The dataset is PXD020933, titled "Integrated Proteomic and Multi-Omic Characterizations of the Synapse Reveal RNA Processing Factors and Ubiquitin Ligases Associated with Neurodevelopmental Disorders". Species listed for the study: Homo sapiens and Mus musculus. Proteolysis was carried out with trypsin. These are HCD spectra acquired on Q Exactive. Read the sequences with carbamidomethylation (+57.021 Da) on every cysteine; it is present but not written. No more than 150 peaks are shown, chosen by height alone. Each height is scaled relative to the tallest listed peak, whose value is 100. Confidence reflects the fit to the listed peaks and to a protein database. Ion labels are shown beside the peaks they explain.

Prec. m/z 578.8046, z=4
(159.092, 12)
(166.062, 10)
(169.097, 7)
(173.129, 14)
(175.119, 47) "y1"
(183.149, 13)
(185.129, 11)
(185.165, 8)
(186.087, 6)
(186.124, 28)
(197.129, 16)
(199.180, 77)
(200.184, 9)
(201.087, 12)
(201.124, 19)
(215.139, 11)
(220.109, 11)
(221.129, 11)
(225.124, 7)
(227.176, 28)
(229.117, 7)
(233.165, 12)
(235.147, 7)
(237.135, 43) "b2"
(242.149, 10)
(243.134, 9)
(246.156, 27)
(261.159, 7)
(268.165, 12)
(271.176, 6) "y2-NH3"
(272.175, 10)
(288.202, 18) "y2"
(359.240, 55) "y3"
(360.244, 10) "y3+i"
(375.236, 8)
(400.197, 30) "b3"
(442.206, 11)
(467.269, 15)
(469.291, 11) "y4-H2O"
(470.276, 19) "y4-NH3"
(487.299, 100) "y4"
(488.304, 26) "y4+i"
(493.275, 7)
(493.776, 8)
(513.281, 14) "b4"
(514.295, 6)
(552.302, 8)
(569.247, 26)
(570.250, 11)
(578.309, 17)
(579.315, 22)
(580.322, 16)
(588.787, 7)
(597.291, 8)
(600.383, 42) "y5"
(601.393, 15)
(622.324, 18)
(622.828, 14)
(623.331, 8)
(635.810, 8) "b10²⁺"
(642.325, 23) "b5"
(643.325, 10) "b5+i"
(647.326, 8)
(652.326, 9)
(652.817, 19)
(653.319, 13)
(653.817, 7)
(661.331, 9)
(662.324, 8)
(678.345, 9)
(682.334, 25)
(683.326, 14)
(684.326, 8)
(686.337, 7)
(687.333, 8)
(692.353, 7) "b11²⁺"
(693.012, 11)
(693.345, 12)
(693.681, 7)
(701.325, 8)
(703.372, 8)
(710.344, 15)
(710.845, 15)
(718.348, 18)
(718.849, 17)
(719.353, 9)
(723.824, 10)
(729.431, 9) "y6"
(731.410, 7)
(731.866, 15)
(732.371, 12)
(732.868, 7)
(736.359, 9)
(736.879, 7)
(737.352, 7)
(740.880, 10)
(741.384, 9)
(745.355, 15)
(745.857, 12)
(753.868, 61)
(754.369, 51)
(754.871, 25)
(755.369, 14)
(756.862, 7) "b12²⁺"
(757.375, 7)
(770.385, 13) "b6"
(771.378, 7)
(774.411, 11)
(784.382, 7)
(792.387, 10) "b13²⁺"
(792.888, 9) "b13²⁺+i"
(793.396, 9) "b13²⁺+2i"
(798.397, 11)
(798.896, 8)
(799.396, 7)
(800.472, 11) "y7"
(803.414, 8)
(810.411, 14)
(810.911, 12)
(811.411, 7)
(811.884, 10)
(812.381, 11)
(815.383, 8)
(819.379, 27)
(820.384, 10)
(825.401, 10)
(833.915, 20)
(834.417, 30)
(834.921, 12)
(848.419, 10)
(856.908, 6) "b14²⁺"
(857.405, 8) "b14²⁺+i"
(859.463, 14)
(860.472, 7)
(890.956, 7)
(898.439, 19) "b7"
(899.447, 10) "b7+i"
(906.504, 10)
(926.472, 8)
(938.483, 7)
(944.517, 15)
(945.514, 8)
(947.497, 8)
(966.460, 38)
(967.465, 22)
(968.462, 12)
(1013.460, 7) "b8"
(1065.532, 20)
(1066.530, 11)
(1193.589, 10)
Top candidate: VHYLEQQN(deam)KEIEAEIQALR, probability 0.95
Calculated monoisotopic mass: 2311.1808 Da
Bonds covered: 16 of 18
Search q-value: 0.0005
Neutral mass: 2311.189 Da